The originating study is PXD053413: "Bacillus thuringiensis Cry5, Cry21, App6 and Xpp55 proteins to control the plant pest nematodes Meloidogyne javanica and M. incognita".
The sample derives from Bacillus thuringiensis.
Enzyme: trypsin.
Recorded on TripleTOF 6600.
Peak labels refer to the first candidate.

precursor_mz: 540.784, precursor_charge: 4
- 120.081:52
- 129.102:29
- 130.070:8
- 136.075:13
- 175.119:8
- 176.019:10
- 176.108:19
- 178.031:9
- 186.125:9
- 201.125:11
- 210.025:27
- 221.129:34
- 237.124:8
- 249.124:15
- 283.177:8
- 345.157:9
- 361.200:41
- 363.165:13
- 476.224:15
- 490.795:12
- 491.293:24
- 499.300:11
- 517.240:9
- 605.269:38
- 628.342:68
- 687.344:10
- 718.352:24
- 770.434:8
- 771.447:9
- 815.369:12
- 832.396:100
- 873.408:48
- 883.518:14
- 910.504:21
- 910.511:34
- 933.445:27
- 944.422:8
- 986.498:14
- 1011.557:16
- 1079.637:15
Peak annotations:
175.119: y1 +R
628.342: y6
910.511: y9 +PGK
1011.557: y10 +T
517.240: b4
687.344: b6 +LG
873.408: b8 +AD
986.498: b9 +I
283.177: int. PGK
136.075: imm(Y)
Potential peptides:
1) KSWDLGADIYTPGKPGDALR (90%)
Cleavages seen: 8 of 19
Observed mass: 2159.107 Da